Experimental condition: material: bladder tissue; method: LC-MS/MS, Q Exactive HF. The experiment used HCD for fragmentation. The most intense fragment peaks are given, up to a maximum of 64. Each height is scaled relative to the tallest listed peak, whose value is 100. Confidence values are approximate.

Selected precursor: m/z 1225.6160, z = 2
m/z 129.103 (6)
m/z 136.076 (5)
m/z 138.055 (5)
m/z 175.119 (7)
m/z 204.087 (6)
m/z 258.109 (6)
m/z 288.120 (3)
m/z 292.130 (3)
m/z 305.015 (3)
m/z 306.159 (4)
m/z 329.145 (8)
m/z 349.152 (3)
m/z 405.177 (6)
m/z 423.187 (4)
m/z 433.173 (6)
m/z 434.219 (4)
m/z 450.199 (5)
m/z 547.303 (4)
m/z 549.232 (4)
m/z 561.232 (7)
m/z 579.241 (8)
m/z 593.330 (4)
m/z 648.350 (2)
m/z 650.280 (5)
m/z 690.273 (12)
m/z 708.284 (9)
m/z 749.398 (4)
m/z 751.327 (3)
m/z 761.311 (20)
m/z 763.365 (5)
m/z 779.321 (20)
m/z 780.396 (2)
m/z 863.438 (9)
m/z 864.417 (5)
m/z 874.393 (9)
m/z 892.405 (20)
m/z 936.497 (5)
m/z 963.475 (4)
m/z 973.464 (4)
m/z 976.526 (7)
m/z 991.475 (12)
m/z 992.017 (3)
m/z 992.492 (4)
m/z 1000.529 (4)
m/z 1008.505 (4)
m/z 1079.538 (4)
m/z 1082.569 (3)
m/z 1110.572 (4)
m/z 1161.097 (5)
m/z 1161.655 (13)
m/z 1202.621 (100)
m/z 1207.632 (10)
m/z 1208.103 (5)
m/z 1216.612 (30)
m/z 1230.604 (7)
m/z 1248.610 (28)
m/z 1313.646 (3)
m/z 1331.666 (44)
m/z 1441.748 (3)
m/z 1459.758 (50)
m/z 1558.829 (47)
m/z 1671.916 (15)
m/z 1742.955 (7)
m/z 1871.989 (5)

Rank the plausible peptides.
1) ETGYQEAIVKEPEINTTLQMR (confidence 99%)

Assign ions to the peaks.
imm. Y 136.076, y1 175.119, int QE 258.109, b3 288.120, int YQ 292.130, y2 306.159, int QEA 329.145, int GYQ 349.152, b4-H2O 433.173, y3 434.219, int TGYQ 450.199, y4 547.303, b5-H2O 561.232, b5 579.241, y5 648.350, b6-H2O 690.273, b6 708.284, y6 749.398, a7 751.327, b7-H2O 761.311, b7 779.321, y7 863.438, a8 864.417, b8-H2O 874.393, b8 892.405, y16++ 936.497, a9 963.475, b9-H2O 973.464, y8 976.526, b9 991.475, y17-NH3++ 992.017, y17++ 1000.529, y19++ 1110.572, y20++ 1161.097, y10 1202.621, precursor-H2O++ 1216.612, b11-H2O 1230.604, b11 1248.610, y11-H2O 1313.646, y11 1331.666, y12-H2O 1441.748, y12 1459.758, y13 1558.829, y14 1671.916, y15 1742.955, y16 1871.989

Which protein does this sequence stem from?
Calcium uptake protein 2, mitochondrial (MICU2, Q8IYU8), residues 217 to 237.

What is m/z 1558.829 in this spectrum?
The ion at m/z 1558.829 is y13, corresponding to the last 13 residues (VKEPEINTTLQMR), charge 1+.

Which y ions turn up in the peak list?
y1, y2, y3, y4, y5, y6, y7, y8, y10, y11, y12, y13, y14, y15, y16, y17, y19 and y20.